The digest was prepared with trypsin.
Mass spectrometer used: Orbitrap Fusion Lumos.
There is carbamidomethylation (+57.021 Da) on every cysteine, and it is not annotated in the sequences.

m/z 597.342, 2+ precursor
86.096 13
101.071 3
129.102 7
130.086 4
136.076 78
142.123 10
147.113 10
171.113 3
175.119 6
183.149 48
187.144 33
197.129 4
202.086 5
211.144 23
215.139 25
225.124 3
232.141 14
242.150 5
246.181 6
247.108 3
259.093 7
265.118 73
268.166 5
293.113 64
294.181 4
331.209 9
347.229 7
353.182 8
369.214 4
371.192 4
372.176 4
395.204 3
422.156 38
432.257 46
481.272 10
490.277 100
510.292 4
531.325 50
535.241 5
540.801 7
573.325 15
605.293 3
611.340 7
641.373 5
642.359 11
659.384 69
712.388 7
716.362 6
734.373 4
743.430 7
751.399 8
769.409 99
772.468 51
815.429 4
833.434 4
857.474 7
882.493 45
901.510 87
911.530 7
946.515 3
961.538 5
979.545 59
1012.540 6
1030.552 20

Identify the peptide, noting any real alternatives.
{"ITPLGTTYTVK": "99%"}

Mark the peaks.
mz,ion
147.11,y1
246.18,y2
347.23,y3
510.29,y4
611.34,y5
712.39,y6
769.41,y7
882.49,y8
979.55,y9
490.28,y9^2
540.80,y10^2
215.14,b2
129.10,y1-H2O
130.09,y1-NH3
751.40,y7-H2O
961.54,y9-H2O
481.27,y9-H2O^2
197.13,b2-H2O
294.18,b3-H2O
187.14,a2
171.11,int(LG)
183.15,int(PL-CO)
211.14,int(PL)
247.11,int(TY-H2O)
265.12,int(TY)
268.17,int(PLG)
369.21,int(TPLG)
86.10,immonium L/I
136.08,immonium Y
Probably co-isolated: YEELQVTVGR (2+), giving y1 175.12, y2 232.14, b2 293.11, y3 331.21, b3 422.16, y4 432.26, y5 531.33, b4 535.24, y6 659.38, y7 772.47, y8 901.51, y9 1030.55